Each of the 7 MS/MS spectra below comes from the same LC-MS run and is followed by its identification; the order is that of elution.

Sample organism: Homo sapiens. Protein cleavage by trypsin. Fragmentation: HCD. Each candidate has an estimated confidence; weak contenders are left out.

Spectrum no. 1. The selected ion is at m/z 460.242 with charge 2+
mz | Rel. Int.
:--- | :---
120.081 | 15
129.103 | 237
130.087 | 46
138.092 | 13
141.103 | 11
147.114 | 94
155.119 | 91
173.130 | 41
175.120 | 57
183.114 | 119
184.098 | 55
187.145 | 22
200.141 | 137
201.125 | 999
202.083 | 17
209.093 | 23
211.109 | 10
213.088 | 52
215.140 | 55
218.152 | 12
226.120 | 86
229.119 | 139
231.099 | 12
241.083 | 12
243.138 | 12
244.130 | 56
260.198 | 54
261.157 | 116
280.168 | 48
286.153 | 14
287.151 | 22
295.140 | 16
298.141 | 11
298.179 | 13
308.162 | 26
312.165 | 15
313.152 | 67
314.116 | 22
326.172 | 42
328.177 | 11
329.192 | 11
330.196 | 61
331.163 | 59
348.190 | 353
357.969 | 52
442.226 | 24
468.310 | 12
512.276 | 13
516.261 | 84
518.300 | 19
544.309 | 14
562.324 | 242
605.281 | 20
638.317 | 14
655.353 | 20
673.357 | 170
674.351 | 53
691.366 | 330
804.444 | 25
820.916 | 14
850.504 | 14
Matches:
#1 N(+0.98)LETISNK - 99%
Protein: dTDP-D-glucose 4,6-dehydratase (TGDS, O95455)
Location: 60-67
Residues the ladder does not order: T4-I5
Peak identities: 129.10 is y1-H2O; 130.09 is y1-NH3; 147.11 is y1; 187.15 is int(TI-CO); 201.13 is a2; 202.08 is int(SN); 211.11 is b2-H2O; 213.09 is int(ET-H2O); 215.14 is int(TI); 229.12 is b2; 231.10 is int(ET); 243.14 is int(LE); 244.13 is y2-NH3; 261.16 is y2; 331.16 is y3-NH3; 348.19 is y3; 544.31 is y5-H2O; 562.32 is y5; 673.36 is y6-H2O; 691.37 is y6; 804.44 is y7

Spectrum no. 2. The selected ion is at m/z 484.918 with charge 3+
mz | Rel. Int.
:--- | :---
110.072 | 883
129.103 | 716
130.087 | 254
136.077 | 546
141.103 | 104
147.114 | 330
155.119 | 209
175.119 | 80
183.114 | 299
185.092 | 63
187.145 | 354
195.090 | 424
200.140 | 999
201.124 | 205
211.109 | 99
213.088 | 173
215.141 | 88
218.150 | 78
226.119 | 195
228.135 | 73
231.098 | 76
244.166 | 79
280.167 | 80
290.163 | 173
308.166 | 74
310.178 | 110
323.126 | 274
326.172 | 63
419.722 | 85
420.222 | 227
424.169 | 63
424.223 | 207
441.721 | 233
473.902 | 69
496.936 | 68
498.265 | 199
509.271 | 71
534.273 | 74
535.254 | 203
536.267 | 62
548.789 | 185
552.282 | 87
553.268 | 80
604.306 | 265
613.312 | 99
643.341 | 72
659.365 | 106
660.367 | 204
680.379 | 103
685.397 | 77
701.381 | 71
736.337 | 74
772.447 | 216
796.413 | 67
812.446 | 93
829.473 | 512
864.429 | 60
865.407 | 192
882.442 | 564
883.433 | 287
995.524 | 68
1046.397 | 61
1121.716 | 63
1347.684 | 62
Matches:
#1 NLETISN(+0.98)KQNYK - 99%
Protein: dTDP-D-glucose 4,6-dehydratase (TGDS, O95455)
Location: 60-71
Residues the ladder does not order: N1-L2, S6-N7
Peak identities: 129.10 is y1-H2O; 130.09 is y1-NH3; 136.08 is imm. Y; 147.11 is y1; 200.14 is a2; 211.11 is b2-NH3; 228.14 is b2; 310.18 is y2; 424.22 is y3; 441.72 is y7^2; 498.27 is y8^2; 534.27 is y4-H2O; 535.25 is y4-NH3; 548.79 is y9^2; 552.28 is y4; 604.31 is y10-H2O^2; 613.31 is y10^2; 680.38 is y5; 864.43 is y7-H2O; 865.41 is y7-NH3; 882.44 is y7; 995.52 is y8

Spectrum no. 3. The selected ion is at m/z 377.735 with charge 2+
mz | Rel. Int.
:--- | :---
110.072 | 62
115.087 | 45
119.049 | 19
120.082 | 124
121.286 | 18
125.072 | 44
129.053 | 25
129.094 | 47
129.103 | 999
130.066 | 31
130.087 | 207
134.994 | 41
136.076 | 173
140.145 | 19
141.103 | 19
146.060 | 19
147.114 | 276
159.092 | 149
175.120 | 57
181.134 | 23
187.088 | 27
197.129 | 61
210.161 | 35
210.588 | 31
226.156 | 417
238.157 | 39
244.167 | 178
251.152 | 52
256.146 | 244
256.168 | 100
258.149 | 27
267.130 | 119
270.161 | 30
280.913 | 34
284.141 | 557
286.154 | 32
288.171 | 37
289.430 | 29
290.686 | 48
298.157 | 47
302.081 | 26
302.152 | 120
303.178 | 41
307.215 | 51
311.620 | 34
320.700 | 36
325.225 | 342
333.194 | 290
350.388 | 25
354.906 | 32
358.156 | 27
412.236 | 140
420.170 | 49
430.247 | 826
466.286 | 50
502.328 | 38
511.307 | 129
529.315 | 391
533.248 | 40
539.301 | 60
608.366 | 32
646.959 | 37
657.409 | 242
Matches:
#1 PKVPWK - 99%
Protein: dTDP-D-glucose 4,6-dehydratase (TGDS, O95455)
Location: 316-321
Residues the ladder does not order: none
Peak identities: 129.10 is y1-H2O; 130.09 is y1-NH3; 147.11 is y1; 159.09 is imm. W; 197.13 is int(VP); 226.16 is b2; 256.15 is int(PW-CO); 284.14 is int(PW); 307.22 is b3-H2O; 325.23 is b3; 333.19 is y2; 412.24 is y3-H2O; 430.25 is y3; 511.31 is y4-H2O; 529.32 is y4; 657.41 is y5

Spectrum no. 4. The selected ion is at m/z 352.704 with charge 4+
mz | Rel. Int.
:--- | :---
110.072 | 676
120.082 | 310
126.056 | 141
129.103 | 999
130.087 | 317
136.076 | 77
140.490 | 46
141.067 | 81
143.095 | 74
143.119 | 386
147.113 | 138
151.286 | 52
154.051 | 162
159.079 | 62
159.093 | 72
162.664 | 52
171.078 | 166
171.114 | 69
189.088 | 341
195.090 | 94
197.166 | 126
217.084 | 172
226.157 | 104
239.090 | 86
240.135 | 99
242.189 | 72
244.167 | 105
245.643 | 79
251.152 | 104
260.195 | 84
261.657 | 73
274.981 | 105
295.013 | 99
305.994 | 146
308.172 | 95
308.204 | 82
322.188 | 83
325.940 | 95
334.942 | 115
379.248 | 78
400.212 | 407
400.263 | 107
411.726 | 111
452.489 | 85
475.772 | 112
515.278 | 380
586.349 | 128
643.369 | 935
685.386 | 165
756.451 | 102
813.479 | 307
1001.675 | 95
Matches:
#1 SEKIHGLGWRPK - 99%
Protein: dTDP-D-glucose 4,6-dehydratase (TGDS, O95455)
Location: 306-317
Residues the ladder does not order: S1-E2, K3-I4
Peak identities: 110.07 is imm. H; 129.10 is y1-H2O; 130.09 is y1-NH3; 143.12 is int(GL-CO); 147.11 is y1; 159.09 is imm. W; 171.11 is int(GL); 189.09 is a2; 195.09 is int(HG); 217.08 is b2; 226.16 is y2-H2O; 242.19 is int(KI); 244.17 is y2; 251.15 is int(IH); 308.17 is int(IHG); 322.19 is y5^2; 379.25 is int(KIH); 400.21 is int(GWR); 400.26 is y3; 411.73 is b8^2; 475.77 is y8^2; 586.35 is y4; 643.37 is y5; 756.45 is y6; 813.48 is y7

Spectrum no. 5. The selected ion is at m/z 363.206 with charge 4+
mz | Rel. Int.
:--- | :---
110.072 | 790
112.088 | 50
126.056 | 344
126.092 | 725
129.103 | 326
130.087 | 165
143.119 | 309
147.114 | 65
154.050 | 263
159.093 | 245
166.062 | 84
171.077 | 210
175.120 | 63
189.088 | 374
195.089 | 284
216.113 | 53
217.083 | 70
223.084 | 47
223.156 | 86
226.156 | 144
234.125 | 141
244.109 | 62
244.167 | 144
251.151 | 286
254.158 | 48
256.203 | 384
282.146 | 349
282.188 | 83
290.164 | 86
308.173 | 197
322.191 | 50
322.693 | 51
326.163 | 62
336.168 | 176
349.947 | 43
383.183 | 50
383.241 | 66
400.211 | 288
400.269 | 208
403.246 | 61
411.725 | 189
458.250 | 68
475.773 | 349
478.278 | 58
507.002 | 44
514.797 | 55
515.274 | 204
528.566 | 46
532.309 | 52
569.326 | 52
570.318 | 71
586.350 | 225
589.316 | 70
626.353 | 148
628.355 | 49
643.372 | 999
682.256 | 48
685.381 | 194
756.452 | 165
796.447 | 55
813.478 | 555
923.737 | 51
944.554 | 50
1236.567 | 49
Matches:
#1 (+42.01)-SEKIHGLGWRPK - 99%
Protein: dTDP-D-glucose 4,6-dehydratase (TGDS, O95455)
Location: 306-317
Residues the ladder does not order: S1-K3
Peak identities: 110.07 is imm. H; 112.09 is imm. R-NH3; 129.10 is y1-H2O; 130.09 is y1-NH3; 147.11 is y1; 159.09 is imm. W; 226.16 is y2-H2O; 244.17 is y2; 308.17 is int(IHG); 322.19 is y5^2; 383.24 is y3-NH3; 400.21 is int(GWR); 400.27 is y3; 475.77 is y8^2; 532.31 is y9^2; 569.33 is y4-NH3; 586.35 is y4; 643.37 is y5; 756.45 is y6; 796.45 is y7-NH3; 813.48 is y7

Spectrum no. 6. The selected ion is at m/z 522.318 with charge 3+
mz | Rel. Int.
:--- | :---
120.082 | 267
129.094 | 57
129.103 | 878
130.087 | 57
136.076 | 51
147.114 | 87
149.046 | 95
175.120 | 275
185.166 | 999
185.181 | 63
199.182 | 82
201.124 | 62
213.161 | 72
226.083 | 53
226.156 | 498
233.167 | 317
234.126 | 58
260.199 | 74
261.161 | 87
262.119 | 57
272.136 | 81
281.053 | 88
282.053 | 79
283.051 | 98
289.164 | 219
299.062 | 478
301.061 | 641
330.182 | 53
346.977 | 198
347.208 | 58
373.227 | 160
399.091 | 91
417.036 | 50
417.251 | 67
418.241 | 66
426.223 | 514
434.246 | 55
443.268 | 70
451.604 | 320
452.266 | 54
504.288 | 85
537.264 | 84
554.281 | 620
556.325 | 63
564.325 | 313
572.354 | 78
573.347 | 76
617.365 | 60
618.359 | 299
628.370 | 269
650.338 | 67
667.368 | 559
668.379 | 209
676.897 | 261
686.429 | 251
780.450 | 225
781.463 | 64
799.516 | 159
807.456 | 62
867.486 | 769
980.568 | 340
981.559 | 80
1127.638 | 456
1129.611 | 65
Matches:
#1 VIPKFISLLQHNR - 99%
Protein: dTDP-D-glucose 4,6-dehydratase (TGDS, O95455)
Location: 206-218
Residues the ladder does not order: V1-I2
Peak identities: 120.08 is imm. F; 175.12 is y1; 185.17 is a2; 201.12 is int(IS); 213.16 is b2; 226.16 is int(PK); 233.17 is int(FI-CO); 261.16 is int(FI); 272.14 is y2-NH3; 289.16 is y2; 373.23 is int(PKF); 426.22 is y3; 434.25 is y7^2; 451.60 is y11^3; 554.28 is y4; 564.33 is y9^2; 573.35 is int(PKFIS); 628.37 is y10^2; 650.34 is y5-NH3; 667.37 is y5; 668.38 is y11-NH3^2; 676.90 is y11^2; 686.43 is int(PKFISL); 780.45 is y6; 867.49 is y7; 980.57 is y8; 1127.64 is y9

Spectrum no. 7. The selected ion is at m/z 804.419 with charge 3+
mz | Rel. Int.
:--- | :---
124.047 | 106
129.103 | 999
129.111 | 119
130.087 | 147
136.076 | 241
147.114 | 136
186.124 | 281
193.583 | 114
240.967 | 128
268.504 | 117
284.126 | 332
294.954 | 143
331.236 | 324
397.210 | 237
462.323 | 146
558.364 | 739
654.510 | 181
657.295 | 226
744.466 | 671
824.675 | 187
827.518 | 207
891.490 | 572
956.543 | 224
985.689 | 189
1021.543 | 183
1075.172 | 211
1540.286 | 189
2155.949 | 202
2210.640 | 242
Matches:
#1 GKPGEIYNIGTNFEM(+15.99)SVVQLAK - 90%
Protein: dTDP-D-glucose 4,6-dehydratase (TGDS, O95455)
Location: 249-270
Residues the ladder does not order: G1-K2, P3-M15, S16-V17, V18-Q19, L20-A21
Peak identities: 129.10 is y1-H2O; 130.09 is y1-NH3; 136.08 is imm. Y; 147.11 is y1; 186.12 is b2; 284.13 is int(PGE); 331.24 is y3; 397.21 is int(PGEI); 558.36 is y5; 744.47 is y7; 956.54 is y9-CH4SO